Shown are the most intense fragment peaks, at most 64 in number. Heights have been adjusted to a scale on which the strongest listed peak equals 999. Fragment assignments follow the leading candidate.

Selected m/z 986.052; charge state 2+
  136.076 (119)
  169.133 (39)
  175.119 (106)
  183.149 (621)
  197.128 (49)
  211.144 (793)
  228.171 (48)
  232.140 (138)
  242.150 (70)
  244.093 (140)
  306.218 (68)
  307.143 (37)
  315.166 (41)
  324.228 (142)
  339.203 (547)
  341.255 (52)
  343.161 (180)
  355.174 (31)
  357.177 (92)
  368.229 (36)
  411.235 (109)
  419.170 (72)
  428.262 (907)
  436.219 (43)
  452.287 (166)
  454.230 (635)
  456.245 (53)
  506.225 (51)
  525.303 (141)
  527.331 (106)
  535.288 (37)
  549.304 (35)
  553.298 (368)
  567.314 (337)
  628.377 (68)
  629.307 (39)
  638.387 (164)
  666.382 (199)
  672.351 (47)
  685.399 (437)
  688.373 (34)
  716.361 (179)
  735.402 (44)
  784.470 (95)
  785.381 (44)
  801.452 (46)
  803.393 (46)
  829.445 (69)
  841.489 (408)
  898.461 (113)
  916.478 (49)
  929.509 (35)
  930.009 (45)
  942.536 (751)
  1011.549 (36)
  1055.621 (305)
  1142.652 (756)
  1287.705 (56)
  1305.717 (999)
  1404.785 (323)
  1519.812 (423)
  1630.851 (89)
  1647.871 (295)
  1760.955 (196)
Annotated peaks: [(175.119, "y1"), (232.140, "y2"), (428.262, "y4"), (527.331, "y5"), (628.377, "y6"), (685.399, "y7"), (784.470, "y8"), (841.489, "y9"), (942.536, "y10"), (1055.621, "y11"), (1142.652, "y12"), (1305.717, "y13"), (1404.785, "y14"), (1519.812, "y15"), (1647.871, "y16"), (1760.955, "y17"), (929.509, "y18++"), (211.144, "b2"), (324.228, "b3"), (452.287, "b4"), (567.314, "b5"), (666.382, "b6"), (829.445, "b7"), (916.478, "b8"), (411.235, "y4-NH3"), (1287.705, "y13-H2O"), (1630.851, "y16-NH3"), (306.218, "b3-H2O"), (549.304, "b5-H2O"), (898.461, "b8-H2O"), (1011.549, "b9-H2O"), (183.149, "a2"), (638.387, "a6"), (801.452, "a7"), (169.133, "VP-CO internal"), (197.128, "VP internal"), (242.150, "IQ internal"), (244.093, "QD internal"), (315.166, "TGVG internal"), (339.203, "PIQ internal"), (343.161, "QDV internal"), (357.177, "IQD internal"), (454.230, "PIQD internal"), (456.245, "IQDV internal"), (506.225, "QDVY internal"), (553.298, "PIQDV internal"), (716.361, "PIQDVY internal"), (136.076, "immonium Y"), (930.009, "y18++ 13C")]
Top candidate: IPIQDVYSITGVGTVPVGR
Est. probability: 0.99
PTMs: none
Chemical formula: C89H147N23O27
Calculated mass: 1970.0837 Da
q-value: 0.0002
From protein: Elongation factor 1-alpha (tuf, O27132)
Residues: 217-235
Protein's organism: Methanothermobacter thermautotrophicus
Observed mass: 1970.089 Da

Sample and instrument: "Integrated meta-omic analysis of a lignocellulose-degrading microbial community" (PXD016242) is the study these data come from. The sample: organism: SEM1b microbial consortium (Ruminiclostridium thermocellum, Coprothermobacter proteolyticus, Methanothermobacter thermautotrophicus and others); material: cells from culture; medium: spruce cellulose medium; time: 23 h. Protein digestion was performed with trypsin. The spectra come from Q Exactive, and fragmentation was by HCD.